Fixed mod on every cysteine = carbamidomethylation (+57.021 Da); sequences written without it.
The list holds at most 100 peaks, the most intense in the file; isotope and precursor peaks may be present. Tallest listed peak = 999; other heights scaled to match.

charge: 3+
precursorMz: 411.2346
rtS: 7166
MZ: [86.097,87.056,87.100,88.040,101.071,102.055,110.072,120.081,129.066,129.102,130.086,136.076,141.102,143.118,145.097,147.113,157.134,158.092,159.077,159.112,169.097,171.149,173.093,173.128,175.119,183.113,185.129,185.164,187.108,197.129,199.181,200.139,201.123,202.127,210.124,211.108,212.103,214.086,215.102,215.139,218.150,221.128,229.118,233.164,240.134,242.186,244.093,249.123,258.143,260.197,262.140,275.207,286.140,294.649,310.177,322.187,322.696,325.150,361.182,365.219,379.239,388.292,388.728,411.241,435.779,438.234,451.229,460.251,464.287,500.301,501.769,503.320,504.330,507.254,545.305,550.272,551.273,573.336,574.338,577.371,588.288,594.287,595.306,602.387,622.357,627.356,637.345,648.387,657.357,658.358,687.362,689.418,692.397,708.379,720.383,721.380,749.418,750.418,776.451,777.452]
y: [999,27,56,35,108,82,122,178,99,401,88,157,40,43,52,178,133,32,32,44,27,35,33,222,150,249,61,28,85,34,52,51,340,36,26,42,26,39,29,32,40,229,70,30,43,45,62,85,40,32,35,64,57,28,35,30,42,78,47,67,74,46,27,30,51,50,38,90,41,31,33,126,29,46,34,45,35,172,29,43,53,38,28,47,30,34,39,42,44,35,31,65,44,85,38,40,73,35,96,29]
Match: QVDLSSVDLKK
Certainty: high, 99%
Modified residues: none | Monoisotopic mass: 1230.6820 Da | Mass error: +0.0 ppm | Matched intensity: 34% | Protein match: Mesencephalic astrocyte-derived neurotrophic factor precursor (manf, Q08CA7) | Protein positions: 122-132 | Order taken from the database: Q1-L4
Interpreted peaks:
* 86.097 = immonium L/I
* 87.100 = immonium L/I isotope
* 88.040 = immonium D
* 101.071 = a1
* 129.102 = y1-H2O
* 130.086 = y1-NH3
* 147.113 = y1
* 200.139 = a2
* 210.124 = b2-H2O
* 211.108 = b2-NH3
* 275.207 = y2
* 325.150 = b3-H2O
* 388.292 = y3
* 388.728 = y7^2+
* 438.234 = b4-H2O
* 503.320 = y4
* 602.387 = y5
* 689.418 = y6
* 776.451 = y7
* 777.452 = y7 isotope

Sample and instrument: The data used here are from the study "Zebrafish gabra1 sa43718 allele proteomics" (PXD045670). Sample origin: Danio rerio. Experimental condition: material: whole brain homogenate. Protein digestion was performed with trypsin. Measured on Q Exactive.